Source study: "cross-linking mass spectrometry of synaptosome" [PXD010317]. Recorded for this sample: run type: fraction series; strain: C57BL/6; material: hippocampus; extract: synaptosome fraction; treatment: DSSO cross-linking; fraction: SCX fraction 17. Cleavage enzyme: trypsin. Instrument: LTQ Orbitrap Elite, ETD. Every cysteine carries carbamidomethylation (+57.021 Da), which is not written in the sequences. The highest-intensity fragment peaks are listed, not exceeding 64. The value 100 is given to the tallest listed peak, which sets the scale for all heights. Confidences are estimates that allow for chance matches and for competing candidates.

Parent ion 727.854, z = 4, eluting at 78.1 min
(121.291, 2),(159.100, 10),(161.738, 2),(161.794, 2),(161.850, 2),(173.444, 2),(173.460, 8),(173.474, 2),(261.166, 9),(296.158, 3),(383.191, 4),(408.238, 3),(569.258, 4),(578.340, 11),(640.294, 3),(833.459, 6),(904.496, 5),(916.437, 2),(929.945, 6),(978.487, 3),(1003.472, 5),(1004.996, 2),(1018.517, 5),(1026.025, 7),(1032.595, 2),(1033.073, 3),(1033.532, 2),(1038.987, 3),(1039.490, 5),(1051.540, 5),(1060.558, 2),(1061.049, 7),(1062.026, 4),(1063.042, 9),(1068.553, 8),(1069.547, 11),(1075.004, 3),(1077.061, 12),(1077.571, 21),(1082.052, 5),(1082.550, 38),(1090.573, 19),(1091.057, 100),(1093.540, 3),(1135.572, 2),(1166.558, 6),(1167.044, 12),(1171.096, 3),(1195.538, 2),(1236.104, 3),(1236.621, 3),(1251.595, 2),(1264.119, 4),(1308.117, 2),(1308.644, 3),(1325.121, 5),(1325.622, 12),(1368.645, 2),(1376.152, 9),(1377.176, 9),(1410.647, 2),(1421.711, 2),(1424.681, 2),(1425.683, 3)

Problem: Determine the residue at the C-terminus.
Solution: Arginine (R)

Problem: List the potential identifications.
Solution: RSFLGSPAAM[+15.9949]SPADQPPSTQPLAEGSHR, very strong, 99%

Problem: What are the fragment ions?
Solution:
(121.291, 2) unassigned,(159.100, 10) z1,(161.738, 2) unassigned,(161.794, 2) unassigned,(161.850, 2) unassigned,(173.444, 2) unassigned,(173.460, 8) unassigned,(173.474, 2) unassigned,(261.166, 9) c2,(296.158, 3) z2,(383.191, 4) z3,(408.238, 3) c3,(569.258, 4) z5,(578.340, 11) c5,(640.294, 3) z6,(833.459, 6) c8,(904.496, 5) c9,(916.437, 2) unassigned,(929.945, 6) z18++,(978.487, 3) z9,(1003.472, 5) z19++,(1004.996, 2) unassigned,(1018.517, 5) unassigned,(1026.025, 7) unassigned,(1032.595, 2) unassigned,(1033.073, 3) unassigned,(1033.532, 2) unassigned,(1038.987, 3) z20++,(1039.490, 5) z20++ isotope,(1051.540, 5) c10,(1060.558, 2) unassigned,(1061.049, 7) unassigned,(1062.026, 4) unassigned,(1063.042, 9) unassigned,(1068.553, 8) unassigned,(1069.547, 11) unassigned,(1075.004, 3) unassigned,(1077.061, 12) unassigned,(1077.571, 21) unassigned,(1082.052, 5) unassigned,(1082.550, 38) unassigned,(1090.573, 19) unassigned,(1091.057, 100) unassigned,(1093.540, 3) unassigned,(1135.572, 2) c22++,(1166.558, 6) z11,(1167.044, 12) unassigned,(1171.096, 3) c23++,(1195.538, 2) unassigned,(1236.104, 3) unassigned,(1236.621, 3) unassigned,(1251.595, 2) z25++,(1264.119, 4) c25++,(1308.117, 2) unassigned,(1308.644, 3) unassigned,(1325.121, 5) z26++,(1325.622, 12) z26++ isotope,(1368.645, 2) z27++,(1376.152, 9) c27++,(1377.176, 9) unassigned,(1410.647, 2) unassigned,(1421.711, 2) c14,(1424.681, 2) unassigned,(1425.683, 3) unassigned

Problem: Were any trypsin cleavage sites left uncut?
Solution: 1: after R1.

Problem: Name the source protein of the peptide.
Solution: Calmodulin-regulated spectrin-associated protein 1 (Camsap1, A2AHC3), residues 369 to 396.

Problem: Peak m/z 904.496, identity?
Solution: For m/z 904.496, the assignment is c9: the first 9 residues (RSFLGSPAA), charge 1+.

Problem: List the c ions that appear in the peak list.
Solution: c2, c3, c5, c8, c9, c10, c14, c22, c23, c25 and c27.